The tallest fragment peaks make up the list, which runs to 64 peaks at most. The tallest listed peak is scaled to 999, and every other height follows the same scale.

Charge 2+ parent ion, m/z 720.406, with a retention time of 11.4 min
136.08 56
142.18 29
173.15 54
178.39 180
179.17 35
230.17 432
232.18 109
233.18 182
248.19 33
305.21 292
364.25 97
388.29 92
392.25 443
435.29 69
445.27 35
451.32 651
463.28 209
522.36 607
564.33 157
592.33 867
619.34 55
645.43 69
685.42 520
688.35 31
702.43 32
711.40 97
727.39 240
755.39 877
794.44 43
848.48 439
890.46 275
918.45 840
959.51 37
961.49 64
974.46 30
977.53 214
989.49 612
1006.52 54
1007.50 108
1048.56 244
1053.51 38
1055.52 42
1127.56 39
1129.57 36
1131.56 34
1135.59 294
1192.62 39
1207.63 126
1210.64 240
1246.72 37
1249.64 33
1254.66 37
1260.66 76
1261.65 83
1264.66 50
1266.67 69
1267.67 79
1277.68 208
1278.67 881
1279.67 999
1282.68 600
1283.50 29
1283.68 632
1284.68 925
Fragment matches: y1+ +K(+304.21) = 451.32; y2+ +A = 522.36; y3+ +Y = 685.42; y4+ +Y = 848.48; y5+ +E = 977.53; y6+ +A = 1048.56; b1+ +(+304.21)-S = 392.25; b2+ +A = 463.28; b3+ +E = 592.33; b4+ +Y = 755.39; b5+ +Y = 918.45; b6+ +A = 989.49; y5-H2O+ = 959.51; b2-H2O+ = 445.27; a1+ = 364.25; a2+ = 435.29; a3+ = 564.33; a4+ = 727.39; a5+ = 890.46; a6+ = 961.49; p-H2O++ = 711.40; Y immonium = 136.08; tag ion = 305.21
Candidates:
#1 (+304.21)-SAEYYAK(+304.21) - almost certain
Formula: C54[13C]14H104N10[15N]4O19 | Share of listed intensity explained: 52% | Bond coverage: 6 of 6 | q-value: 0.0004 | Measured neutral mass: 1438.797 Da | Order not shown by the fragments: none

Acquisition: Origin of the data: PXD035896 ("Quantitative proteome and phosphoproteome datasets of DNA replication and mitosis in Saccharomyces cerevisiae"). Biological source: Saccharomyces cerevisiae. Experimental condition: strain: W303; material: cells; genotype: wild type; medium: YEPD (yeast extract, peptone, glucose); method: TMT isobaric labelling. Protein digestion was performed with trypsin. The experiment used HCD for fragmentation.